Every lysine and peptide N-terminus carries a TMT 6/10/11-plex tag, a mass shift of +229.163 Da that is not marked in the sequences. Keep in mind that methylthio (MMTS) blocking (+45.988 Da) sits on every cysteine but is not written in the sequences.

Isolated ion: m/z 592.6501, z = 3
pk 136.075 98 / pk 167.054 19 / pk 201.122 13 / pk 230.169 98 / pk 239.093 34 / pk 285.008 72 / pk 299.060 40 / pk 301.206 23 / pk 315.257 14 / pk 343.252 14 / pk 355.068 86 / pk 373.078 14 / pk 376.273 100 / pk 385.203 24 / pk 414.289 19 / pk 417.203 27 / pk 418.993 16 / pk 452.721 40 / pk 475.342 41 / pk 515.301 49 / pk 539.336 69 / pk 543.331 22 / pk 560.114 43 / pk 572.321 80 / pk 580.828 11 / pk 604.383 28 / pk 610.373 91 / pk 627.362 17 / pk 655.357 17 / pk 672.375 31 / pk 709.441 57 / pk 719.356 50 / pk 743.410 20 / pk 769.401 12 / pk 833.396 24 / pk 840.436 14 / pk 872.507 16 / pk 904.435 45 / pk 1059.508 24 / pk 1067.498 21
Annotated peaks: 376.273: y1; 539.336: y2; 610.373: y3; 709.441: y4; 872.507: y5; 343.252: b1; 515.301: b3; 572.321: b4; 719.356: b5; 833.396: b6; 904.435: b7; 1067.498: b8; 655.357: b5-64; 769.401: b6-64; 840.436: b7-64; 315.257: a1; 136.075: imm Y; 230.169: whole tag
Likeliest peptide: IGDGM[+15.9949]NAYVAYK
Estimated confidence: confident, 99%
PTMs: oxidation on M5; Chemical formula: C74[13C]8H128N16[15N]2O23S; Calculated monoisotopic mass: 1774.9330 Da; Error: -2.5 ppm; Bonds covered: 10 of 11; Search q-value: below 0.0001; Order taken from the database: G2-D3

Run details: The study covers Mus musculus and Rattus norvegicus. The digest was prepared with trypsin. What were the spectra measured on? Q Exactive HF.